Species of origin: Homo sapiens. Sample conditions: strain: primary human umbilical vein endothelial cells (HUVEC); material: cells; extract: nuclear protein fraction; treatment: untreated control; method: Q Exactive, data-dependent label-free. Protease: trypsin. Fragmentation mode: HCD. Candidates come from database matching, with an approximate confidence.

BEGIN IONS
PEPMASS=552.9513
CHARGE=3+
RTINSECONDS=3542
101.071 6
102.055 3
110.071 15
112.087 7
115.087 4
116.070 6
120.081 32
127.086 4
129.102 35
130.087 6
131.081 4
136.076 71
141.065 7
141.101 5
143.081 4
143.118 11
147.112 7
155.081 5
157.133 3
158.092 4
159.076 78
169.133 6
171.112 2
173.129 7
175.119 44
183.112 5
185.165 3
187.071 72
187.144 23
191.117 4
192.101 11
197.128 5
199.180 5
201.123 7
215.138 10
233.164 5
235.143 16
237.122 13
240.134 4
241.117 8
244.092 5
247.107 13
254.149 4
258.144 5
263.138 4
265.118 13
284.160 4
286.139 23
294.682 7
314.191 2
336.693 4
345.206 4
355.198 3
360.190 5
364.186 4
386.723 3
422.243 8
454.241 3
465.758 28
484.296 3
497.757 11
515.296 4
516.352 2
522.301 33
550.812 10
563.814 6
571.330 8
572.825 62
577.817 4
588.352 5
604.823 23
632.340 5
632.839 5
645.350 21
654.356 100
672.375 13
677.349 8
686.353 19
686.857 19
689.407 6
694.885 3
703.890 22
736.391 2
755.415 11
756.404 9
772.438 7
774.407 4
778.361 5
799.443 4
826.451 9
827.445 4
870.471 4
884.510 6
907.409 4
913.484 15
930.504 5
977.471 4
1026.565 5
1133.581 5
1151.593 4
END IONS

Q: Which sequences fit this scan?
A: DAVYTLSAM(ox)TSGIRR - very high

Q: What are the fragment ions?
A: 112.087 is imm. R-NH3 | 136.076 is imm. Y | 158.092 is y1-NH3 | 159.076 is a2 | 175.119 is y1 | 187.071 is b2 | 258.144 is a3 | 286.139 is b3 | 294.682 is y5^2+ | 314.191 is y2-NH3 | 336.693 is y6-NH3^2+ | 345.206 is y6^2+ | 364.186 is internal VYT | 422.243 is y8-CH4SO^2+ | 454.241 is y8^2+ | 465.758 is y9-CH4SO^2+ | 484.296 is y4-NH3 | 497.757 is y9^2+ | 571.330 is y5-NH3 | 572.825 is y11-CH4SO^2+ | 588.352 is y5 | 604.823 is y11^2+ | 654.356 is y12-CH4SO^2+ | 672.375 is y6-NH3 | 677.349 is y12-H2O^2+ | 686.353 is y12^2+ | 686.857 is y12^2+ 13C | 689.407 is y6 | 772.438 is y7-CH4SO | 930.504 is y9-CH4SO